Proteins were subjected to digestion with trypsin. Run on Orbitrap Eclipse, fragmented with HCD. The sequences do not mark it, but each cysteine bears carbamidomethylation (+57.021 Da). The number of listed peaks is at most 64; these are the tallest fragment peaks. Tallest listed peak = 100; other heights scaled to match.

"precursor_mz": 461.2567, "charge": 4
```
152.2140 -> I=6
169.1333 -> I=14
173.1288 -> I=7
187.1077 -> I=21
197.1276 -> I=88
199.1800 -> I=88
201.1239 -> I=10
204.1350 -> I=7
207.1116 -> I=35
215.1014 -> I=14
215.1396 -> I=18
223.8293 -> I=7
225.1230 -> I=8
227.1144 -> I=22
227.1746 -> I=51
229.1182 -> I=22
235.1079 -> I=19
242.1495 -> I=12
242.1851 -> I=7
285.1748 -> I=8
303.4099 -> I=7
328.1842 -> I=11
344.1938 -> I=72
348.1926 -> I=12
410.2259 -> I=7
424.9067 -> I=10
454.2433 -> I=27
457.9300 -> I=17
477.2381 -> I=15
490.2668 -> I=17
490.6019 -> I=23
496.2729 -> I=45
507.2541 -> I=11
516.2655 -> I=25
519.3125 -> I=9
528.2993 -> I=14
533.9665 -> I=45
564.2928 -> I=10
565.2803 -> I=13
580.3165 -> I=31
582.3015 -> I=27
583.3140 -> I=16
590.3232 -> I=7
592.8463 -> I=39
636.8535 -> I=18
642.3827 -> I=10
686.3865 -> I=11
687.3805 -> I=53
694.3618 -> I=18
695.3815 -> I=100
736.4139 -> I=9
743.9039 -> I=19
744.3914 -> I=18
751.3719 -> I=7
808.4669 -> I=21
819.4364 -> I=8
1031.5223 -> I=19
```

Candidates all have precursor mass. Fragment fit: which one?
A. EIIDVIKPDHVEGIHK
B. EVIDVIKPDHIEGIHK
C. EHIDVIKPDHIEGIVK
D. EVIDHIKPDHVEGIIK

A fits best.

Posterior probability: 0.99
Fragment ions: 583.3140 is y5, 819.4364 is y7, 410.2259 is y7(2+), 1031.5223 is y9, 516.2655 is y9(2+), 580.3165 is y10(2+), 636.8535 is y11(2+), 424.9067 is y11(3+), 686.3865 is y12(2+), 457.9300 is y12(3+), 743.9039 is y13(2+), 496.2729 is y13(3+), 533.9665 is y14(3+), 507.2541 is y9-H2O(2+), 225.1230 is b2-H2O, 215.1396 is a2, 328.1842 is internal IDV